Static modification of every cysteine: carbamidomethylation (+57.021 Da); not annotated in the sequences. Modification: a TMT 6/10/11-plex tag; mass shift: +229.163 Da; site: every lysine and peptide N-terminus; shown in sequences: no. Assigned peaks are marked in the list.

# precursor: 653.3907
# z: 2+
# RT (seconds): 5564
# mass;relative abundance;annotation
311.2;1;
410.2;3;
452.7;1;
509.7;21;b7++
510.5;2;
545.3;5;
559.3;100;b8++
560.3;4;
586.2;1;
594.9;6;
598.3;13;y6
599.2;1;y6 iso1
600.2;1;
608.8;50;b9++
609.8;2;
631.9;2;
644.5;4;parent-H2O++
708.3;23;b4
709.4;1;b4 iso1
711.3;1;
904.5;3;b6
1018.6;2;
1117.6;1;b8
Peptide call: HEVIPVNVVA (almost certain, 99%)
Modified residues: only the fixed ones
Elemental formula: C57[13C]4H101N14[15N]O16
Matched intensity: 87%
Cleavages seen: 5 of 9
Protein: Proteinase inhibitor I42 chagasin domain-containing protein (PAPYR_5231, A0ABQ8UJG0)
Taxon: Paratrimastix pyriformis
Measured neutral mass: 1304.767 Da
Stretches of unproven order: H1-I4, P5-V6

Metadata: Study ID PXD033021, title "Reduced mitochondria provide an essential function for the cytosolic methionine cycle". The sample was sourced from Paratrimastix pyriformis. The sample: material: cells; tmt channels: differential centrifugation subcellular fractions (LOPIT). Proteins were digested with trypsin. Tandem mass spectra were obtained on Orbitrap Fusion by means of CID fragmentation. Fragments were measured at unit resolution, so match them within 0.5 m/z.